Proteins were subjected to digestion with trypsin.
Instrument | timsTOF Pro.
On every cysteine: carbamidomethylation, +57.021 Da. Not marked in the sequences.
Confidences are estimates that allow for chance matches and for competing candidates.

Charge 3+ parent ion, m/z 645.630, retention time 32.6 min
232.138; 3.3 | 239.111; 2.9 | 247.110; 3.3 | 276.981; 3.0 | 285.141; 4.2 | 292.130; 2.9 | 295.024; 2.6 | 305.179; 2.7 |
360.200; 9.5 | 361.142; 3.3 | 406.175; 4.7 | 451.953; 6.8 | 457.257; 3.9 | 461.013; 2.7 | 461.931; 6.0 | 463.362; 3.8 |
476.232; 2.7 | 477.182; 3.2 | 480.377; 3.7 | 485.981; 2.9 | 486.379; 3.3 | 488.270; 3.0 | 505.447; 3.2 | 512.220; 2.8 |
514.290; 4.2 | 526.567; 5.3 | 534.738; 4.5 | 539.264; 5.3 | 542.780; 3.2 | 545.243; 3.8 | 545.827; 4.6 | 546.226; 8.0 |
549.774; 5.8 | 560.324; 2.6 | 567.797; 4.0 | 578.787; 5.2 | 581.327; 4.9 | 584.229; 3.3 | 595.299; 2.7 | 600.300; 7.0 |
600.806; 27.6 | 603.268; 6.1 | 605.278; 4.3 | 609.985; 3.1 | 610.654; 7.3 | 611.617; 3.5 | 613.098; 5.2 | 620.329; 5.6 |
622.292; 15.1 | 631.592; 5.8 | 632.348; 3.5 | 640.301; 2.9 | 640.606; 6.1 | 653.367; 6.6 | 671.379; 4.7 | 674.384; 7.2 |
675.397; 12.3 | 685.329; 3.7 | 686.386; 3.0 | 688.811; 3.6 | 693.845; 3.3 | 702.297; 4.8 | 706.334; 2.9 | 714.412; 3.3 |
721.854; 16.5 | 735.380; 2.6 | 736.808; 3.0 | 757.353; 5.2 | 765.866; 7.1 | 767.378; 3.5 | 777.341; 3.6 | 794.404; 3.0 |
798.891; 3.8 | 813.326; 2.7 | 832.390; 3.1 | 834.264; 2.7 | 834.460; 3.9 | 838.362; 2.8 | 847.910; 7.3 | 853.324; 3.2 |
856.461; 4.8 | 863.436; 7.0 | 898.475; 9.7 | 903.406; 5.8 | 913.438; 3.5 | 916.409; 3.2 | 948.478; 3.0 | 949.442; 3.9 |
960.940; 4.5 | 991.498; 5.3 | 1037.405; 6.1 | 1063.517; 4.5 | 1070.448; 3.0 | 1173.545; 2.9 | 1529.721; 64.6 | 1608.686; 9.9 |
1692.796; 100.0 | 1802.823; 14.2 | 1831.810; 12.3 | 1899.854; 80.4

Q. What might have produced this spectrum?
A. NQYSGWHAQQLFDQGR
Certainty: 0.99
Other possibilities: none found

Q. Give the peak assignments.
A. y_14 at 1692.796; y_13 at 1529.721; y_12++ at 721.854; y_5 at 622.292; y_15-H2O at 1802.823; y_3 at 360.200; y_10++ at 600.300; y_7 at 863.436; y_8 at 991.498; b_3 at 406.175; y_5-NH3 at 605.278; y_2 at 232.138; y_6 at 735.380

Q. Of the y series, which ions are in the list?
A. y2, y3, y5, y6, y7, y8, y10, y12, y13 and y14.

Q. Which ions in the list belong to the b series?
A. b3.

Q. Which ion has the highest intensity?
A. m/z 1692.796 is labelled y_14, which refers to the last 14 residues (YSGWHAQQLFDQGR), charge 1+.